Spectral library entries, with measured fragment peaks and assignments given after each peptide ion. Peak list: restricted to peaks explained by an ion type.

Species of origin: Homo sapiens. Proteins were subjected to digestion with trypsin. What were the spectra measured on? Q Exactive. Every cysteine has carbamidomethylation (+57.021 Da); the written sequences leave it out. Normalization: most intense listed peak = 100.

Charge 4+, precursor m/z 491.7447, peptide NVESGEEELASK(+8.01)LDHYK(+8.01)
136.076 ... 26 = imm(Y)
137.116 ... 69 = y1-H2O
155.127 ... 31 = y1
186.124 ... 100 = a2
214.119 ... 28 = b2
318.191 ... 21 = y2
342.184 ... 13 = y5++
343.162 ... 14 = b3
410.237 ... 12 = y6++
453.756 ... 18 = y7++
455.251 ... 32 = y3
469.206 ... 10 = b5-H2O
480.270 ... 21 = y8-H2O++
489.274 ... 36 = y8++
545.815 ... 28 = y9++
570.279 ... 20 = y4
601.329 ... 10 = y10-H2O++
683.363 ... 28 = y5
819.469 ... 14 = y6
906.502 ... 23 = y7
977.537 ... 22 = y8
P(correct): 0.99